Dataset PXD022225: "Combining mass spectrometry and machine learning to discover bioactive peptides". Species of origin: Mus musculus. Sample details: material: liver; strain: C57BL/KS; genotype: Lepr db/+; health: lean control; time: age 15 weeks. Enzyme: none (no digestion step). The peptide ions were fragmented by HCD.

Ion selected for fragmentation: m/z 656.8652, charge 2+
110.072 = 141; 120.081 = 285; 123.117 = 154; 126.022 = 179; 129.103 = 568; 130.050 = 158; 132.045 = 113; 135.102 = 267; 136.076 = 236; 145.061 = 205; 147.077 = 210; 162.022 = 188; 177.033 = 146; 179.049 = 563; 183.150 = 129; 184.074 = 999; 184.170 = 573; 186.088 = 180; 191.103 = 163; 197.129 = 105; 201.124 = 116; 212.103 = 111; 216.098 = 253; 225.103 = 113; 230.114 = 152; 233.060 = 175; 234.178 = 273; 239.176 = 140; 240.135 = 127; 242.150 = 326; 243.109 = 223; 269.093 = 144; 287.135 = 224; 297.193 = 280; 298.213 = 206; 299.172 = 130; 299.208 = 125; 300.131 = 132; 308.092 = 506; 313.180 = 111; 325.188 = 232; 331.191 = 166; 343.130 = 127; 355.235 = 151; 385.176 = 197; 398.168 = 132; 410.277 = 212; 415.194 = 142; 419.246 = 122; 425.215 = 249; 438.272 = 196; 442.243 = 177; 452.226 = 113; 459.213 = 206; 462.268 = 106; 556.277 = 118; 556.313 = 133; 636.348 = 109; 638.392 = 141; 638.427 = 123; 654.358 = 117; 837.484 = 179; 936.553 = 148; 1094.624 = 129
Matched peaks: y2 +TA (191.10) | b4 (300.13) | b8 (654.36) | y3-H2O (287.14) | y4-H2O (415.19) | b6-H2O (452.23) | b8-H2O (636.35)
Call: GGGQGIALIIQNTA, probability 0.60; or something else, probability 0.40
Measured neutral mass: 1311.716 Da